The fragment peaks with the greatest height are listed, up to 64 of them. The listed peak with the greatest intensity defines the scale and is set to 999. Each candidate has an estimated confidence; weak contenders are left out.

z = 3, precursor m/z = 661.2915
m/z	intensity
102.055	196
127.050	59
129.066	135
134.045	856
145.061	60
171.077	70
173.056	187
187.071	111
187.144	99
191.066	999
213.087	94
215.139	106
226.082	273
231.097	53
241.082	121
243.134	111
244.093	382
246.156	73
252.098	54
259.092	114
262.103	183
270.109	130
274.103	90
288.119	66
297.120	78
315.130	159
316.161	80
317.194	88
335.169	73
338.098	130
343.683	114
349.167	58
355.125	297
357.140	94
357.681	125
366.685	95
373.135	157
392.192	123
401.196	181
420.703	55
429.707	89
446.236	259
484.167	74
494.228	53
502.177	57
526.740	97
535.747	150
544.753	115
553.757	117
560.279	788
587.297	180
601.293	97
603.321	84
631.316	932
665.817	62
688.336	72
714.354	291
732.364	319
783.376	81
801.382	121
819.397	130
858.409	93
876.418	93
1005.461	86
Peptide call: (itraq4)-TAENATSGETLEENEAGD
ID confidence: 99%
Molecular formula: C75[13C]3H124N21[15N]O38; Monoisotopic mass: 1980.8518 Da; Error: +0.4 ppm; Explained intensity: 73%; Cleavages seen: 12 of 17; Measured neutral mass: 1980.853 Da; Residues whose order the peaks leave open: T10-E15
Interpreted peaks:
* 191.066 = y2
* 631.316 = b5
* 134.045 = y1
* 560.279 = b4
* 244.093 = y3-H2O
* 732.364 = b6
* 714.354 = b6-H2O
* 446.236 = b3
* 102.055 = immonium E
* 173.056 = y2-H2O
* 262.103 = y3
* 315.130 = internal AEN
* 373.135 = y4-H2O
* 129.066 = internal AG
* 270.109 = internal GET-H2O
* 819.397 = b7
* 801.382 = b7-H2O
* 241.082 = internal EE-H2O
* 259.092 = internal EE
* 243.134 = internal LE
* 187.071 = internal GE
* 215.139 = internal TL
* 187.144 = internal TL-CO
* 213.087 = internal ET-H2O
* 858.409 = b8-H2O
* 876.418 = b8
* 274.103 = internal SGE
* 317.194 = b2
* 1005.461 = b9
* 603.321 = a5
* 297.120 = internal AEN-H2O
* 246.156 = b1
* 288.119 = internal GET
* 145.061 = internal SG
* 127.050 = internal SG-H2O
* 502.177 = internal EENE
* 231.097 = internal ET

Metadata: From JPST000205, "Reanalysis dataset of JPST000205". The sample originates from Homo sapiens. The enzyme used for digestion was trypsin. Acquired on LTQ Orbitrap Velos.